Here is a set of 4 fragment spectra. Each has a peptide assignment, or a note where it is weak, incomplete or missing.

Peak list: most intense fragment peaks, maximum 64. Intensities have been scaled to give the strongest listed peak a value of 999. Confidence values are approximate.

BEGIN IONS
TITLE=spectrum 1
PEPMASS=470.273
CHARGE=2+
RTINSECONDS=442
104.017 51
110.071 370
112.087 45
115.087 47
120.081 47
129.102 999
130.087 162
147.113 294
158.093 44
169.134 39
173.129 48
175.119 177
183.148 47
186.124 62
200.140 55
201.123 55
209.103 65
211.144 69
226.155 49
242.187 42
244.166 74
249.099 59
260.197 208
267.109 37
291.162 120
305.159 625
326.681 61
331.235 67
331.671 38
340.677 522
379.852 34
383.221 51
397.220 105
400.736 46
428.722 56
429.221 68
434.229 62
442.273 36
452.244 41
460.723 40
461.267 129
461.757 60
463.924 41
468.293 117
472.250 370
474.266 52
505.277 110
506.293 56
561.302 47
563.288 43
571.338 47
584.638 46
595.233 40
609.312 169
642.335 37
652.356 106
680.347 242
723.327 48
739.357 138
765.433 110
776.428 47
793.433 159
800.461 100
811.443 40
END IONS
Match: RVTDHALK (prob. 0.95)
PTMs: none | Molecular formula: C40H70N14O12 | Monoisotopic mass: 938.5298 Da | Explained intensity: 69% | Protein: Aminoglycoside phosphotransferase domain-containing protein (Amuc_0030, B2UL88) | Organism: Akkermansia muciniphila
Marked peaks:
- 110.071: immonium H
- 112.087: immonium R-NH3
- 129.102: y1-H2O
- 130.087: y1-NH3
- 147.113: y1
- 173.129: internal-VT-CO
- 201.123: internal-VT
- 209.103: internal-HA
- 242.187: y2-H2O
- 260.197: y2
- 305.159: b5++
- 331.235: y3
- 331.671: b6-H2O++
- 340.677: b6++
- 383.221: y7-H2O++
- 397.220: b7++
- 461.267: p-H2O++
- 461.757: p-NH3++
- 468.293: y4
- 472.250: b4
- 609.312: b5
- 652.356: a6
- 680.347: b6
- 765.433: y7-H2O
- 793.433: b7

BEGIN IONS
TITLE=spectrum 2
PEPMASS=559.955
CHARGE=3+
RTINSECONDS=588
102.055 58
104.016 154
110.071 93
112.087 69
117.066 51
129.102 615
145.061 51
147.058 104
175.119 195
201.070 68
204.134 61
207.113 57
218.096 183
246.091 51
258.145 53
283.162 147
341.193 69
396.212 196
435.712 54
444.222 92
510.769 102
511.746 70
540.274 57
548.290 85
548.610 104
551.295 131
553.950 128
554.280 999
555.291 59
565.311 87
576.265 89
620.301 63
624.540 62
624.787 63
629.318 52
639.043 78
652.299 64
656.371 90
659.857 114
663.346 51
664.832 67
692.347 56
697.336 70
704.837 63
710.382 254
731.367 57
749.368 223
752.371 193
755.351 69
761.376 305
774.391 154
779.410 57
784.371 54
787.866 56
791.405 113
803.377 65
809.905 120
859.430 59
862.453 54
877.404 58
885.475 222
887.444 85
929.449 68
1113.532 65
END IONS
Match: RLKEEQCPEAYRR (prob. 0.99)
PTMs: none | Molecular formula: C70H116N24O22S | Monoisotopic mass: 1676.8417 Da | Explained intensity: 45% | Protein: Aminoglycoside phosphotransferase domain-containing protein (Amuc_0030, B2UL88) | Organism: Akkermansia muciniphila
Marked peaks:
- 102.055: immonium E
- 112.087: immonium R-NH3
- 175.119: y1
- 201.070: internal-CP
- 258.145: internal-KE
- 283.162: y4++
- 396.212: y6++
- 435.712: b7-NH3++
- 444.222: b7++
- 511.746: y8++
- 548.290: y4-NH3
- 553.950: p-H2O+++
- 554.280: p-NH3+++
- 576.265: y9++
- 656.371: b5
- 704.837: y11++
- 752.371: b12++
- 761.376: y12++
- 774.391: y6-NH3
- 791.405: y6
- 877.404: y7-NH3
- 887.444: b7
- 1113.532: b9

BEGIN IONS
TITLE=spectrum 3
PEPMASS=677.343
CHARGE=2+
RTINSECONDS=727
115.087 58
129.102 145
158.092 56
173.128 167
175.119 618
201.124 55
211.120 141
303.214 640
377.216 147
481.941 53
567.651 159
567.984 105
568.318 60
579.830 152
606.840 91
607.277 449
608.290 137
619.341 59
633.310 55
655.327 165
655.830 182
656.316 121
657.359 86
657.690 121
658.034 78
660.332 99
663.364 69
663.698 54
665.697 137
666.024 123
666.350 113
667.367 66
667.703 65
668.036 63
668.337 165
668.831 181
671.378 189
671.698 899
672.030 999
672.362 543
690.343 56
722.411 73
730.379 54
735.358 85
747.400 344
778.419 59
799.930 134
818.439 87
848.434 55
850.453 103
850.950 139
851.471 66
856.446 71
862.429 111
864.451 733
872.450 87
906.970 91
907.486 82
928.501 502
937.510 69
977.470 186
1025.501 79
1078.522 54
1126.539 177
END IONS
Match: ARTYDQIETTR (prob. 0.99)
PTMs: none | Molecular formula: C56H92N18O21 | Monoisotopic mass: 1352.6684 Da | Explained intensity: 26% | Protein: Aminoglycoside phosphotransferase domain-containing protein (Amuc_0030, B2UL88) | Organism: Akkermansia muciniphila
Marked peaks:
- 158.092: y1-NH3
- 175.119: y1
- 211.120: b2-NH3
- 377.216: y3
- 607.277: b5
- 619.341: y5
- 633.310: y10-NH3++
- 668.337: p-H2O++
- 668.831: p-NH3++
- 730.379: y6-NH3
- 747.400: y6
- 848.434: b7
- 862.429: y7
- 977.470: b8
- 1025.501: y8
- 1078.522: b9
- 1126.539: y9

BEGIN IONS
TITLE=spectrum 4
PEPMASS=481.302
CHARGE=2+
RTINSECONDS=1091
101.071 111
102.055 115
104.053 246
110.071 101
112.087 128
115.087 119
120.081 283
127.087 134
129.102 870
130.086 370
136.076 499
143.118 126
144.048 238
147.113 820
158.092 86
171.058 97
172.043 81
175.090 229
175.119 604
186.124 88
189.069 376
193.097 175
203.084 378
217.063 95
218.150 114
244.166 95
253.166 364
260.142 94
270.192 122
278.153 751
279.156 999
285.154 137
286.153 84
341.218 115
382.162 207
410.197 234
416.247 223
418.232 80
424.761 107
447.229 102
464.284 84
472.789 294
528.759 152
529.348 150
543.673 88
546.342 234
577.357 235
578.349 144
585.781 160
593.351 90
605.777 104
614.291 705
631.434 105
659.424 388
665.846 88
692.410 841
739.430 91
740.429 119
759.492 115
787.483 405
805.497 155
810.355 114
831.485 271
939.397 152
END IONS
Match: IRYILQR (prob. 0.50) / LRYILQR (prob. 0.50)
Marked peaks for the leading candidate:
- 101.071: immonium Q
- 112.087: immonium R-NH3
- 136.076: immonium Y
- 158.092: y1-NH3
- 175.119: y1
- 253.166: b2-NH3
- 270.192: b2
- 286.153: y2-NH3
- 416.247: y6-NH3++
- 424.761: y6++
- 472.789: p-NH3++
- 529.348: y4
- 546.342: b4
- 631.434: a5
- 659.424: b5
- 692.410: y5
- 759.492: a6
- 787.483: b6
- 831.485: y6-NH3

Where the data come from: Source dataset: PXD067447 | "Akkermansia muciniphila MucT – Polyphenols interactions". Source species: Akkermansia muciniphila ATCC BAA-835. Conditions of this sample: strain: MucT (ATCC BAA-835); material: cells; medium: basal medium; treatment: vehicle control; time: 21 h. Digest: trypsin. Mass spectrometer: Orbitrap Exploris 480. Fragmentation method: HCD.